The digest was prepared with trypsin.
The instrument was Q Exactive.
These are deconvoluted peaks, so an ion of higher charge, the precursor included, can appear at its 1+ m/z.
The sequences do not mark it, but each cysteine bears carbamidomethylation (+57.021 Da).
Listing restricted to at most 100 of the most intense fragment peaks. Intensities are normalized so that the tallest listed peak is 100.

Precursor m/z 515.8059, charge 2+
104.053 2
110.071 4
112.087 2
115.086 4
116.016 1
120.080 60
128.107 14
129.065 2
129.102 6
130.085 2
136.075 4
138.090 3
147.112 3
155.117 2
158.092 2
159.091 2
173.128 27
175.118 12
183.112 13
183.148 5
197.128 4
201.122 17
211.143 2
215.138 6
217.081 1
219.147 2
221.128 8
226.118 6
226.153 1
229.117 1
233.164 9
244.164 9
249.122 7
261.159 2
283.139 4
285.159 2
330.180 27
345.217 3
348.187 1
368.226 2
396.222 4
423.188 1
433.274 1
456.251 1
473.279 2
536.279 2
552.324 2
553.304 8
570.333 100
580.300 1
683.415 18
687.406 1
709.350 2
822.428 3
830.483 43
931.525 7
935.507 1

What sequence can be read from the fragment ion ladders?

The neutral mass of the precursor (m/z 515.8059, 2+) is 1029.597 Da.

Here is the y series, read from the C-terminus and starting from water plus a proton (19.018):
y1 175.118: +156.100 = R
y(n) 473.279: +298.161 = an unassigned stretch
y(n) 570.333: +97.054 = P
y(n) 683.415: +113.082 = L/I
y(n) 830.483: +147.068 = F
y(n) 931.525: +101.042 = T
Last y -> MH+ (whole peptide): 99.08 = V

b series, N-terminal end first, starting from the mass of a proton (1.007):
b2 201.122: +200.115 = a gap (could be L/I + S, or T + V, in either order)
b3 348.187: +147.065 = F

What the steps support is VTFLP[298.161]R; they leave the rest open. Each L may be isoleucine.

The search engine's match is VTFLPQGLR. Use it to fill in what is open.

298.161: QGL, 298.164 by calculation
The peptide's calculated mass is 1029.597 Da.

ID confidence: 99%
Annotation:
y5 570.333
imm(F) 120.080
y7 830.483
b3-H2O 330.180
a2 173.128
y6 683.415
b2 201.122
b2-H2O 183.112
y1 175.118
int(FL-CO) 233.164
int(TF-CO) 221.128
y5-NH3 553.304
int(TF) 249.122
y8 931.525
int(PQ) 226.118
int(LP-CO) 183.148
int(LPQG) 396.222
int(PQG) 283.139
int(LP) 211.143
y4 473.279
int(FL) 261.159
y1-NH3 158.092
imm(R-NH3) 112.087
b3 348.187
y4-NH3 456.251